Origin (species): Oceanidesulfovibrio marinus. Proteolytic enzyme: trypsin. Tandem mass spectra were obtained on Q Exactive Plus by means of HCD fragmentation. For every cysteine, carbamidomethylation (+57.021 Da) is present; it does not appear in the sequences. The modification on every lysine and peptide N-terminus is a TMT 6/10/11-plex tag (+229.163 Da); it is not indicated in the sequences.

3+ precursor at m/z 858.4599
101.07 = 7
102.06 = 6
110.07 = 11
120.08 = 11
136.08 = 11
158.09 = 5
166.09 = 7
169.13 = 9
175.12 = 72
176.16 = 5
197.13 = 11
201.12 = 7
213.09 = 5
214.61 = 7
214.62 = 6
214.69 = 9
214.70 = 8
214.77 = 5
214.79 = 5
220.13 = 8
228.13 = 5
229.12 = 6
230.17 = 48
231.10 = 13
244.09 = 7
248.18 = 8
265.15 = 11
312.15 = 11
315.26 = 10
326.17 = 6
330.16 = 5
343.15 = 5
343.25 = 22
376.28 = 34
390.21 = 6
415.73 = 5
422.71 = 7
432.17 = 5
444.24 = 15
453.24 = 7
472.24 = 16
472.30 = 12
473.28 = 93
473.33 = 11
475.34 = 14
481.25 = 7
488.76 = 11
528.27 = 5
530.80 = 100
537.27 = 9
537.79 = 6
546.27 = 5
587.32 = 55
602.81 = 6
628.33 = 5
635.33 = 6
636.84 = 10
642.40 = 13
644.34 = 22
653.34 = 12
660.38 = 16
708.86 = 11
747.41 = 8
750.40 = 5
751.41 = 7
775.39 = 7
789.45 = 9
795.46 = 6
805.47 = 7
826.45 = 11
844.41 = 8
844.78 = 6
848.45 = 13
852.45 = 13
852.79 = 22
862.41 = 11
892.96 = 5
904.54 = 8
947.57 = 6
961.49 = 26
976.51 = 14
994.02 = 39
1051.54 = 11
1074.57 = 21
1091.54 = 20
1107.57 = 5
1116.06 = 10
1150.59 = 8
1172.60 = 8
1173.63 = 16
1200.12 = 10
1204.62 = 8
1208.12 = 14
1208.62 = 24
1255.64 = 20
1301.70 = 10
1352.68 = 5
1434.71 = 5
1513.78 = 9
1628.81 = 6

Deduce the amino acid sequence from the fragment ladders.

Precursor m/z 858.4599 at 3+ works out to 2572.358 Da neutral mass.

Start at 19.018 (water plus a proton) and follow the y series from the C-terminus:
y1 175.12: +156.10 = R
y? 642.40: +467.28 = residues not identified by this step
y? 789.45: +147.05 = F
Mass difference, last y ion to MH+: 1783.92 = residues not identified by this step

b ions: N-terminus first, starting mass one proton (1.007):
b1 343.25: +342.24 = L/I with the terminal +229.16
b2 472.30: +129.05 = E
b3 587.32: +115.02 = a gap consistent with D
b4 644.34: +57.02 = G
b5 775.39: +131.05 = M
b6 862.41: +87.02 = S
b7 961.49: +99.08 = V
b8 1074.57: +113.08 = L/I
b9 1173.63: +99.06 = V
b10 1301.70: +128.07 = Q
b12 1513.78: +212.08 = possibly D + P
b13 1628.81: +115.03 = D

Joining the ladders at b 1628.81 and y 789.45: 156.11 = R

Sequence with mass gaps: LE<115.02>GMSVLVQ<212.08>DRF<467.28>R. Read L as L or I.

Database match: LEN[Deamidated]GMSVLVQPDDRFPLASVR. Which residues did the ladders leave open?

Gap 115.02 -> N[Deamidated] (115.027)
Gap 212.08 -> PD (212.080)
Gap 467.28 -> PLASV (467.274)
Its calculated mass is 2572.352 Da, and the precursor gives 2572.358.

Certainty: confident
Peak assignments:
101.07  imm. Q
102.06  imm. E
120.08  imm. F
158.09  y1-NH3
175.12  y1
213.09  int(PD)
228.13  int(VQ)
230.17  tag ion
315.26  a1
343.25  b1
472.30  b2
473.28  y8 2+
530.80  y9 2+
587.32  b3
628.33  y11-NH3 2+
636.84  y11 2+
642.40  y6
644.34  b4
750.40  y13 2+
775.39  b5
789.45  y7
844.41  b6-H2O
852.45  parent-H2O 3+
852.79  parent-NH3 3+
862.41  b6
892.96  b14 2+
961.49  b7
994.02  y18 2+
1051.54  y19 2+
1074.57  b8
1116.06  y20 2+
1150.59  b19 2+
1173.63  b9
1200.12  b20 2+
1255.64  y11-NH3
1301.70  b10
1513.78  b12
1628.81  b13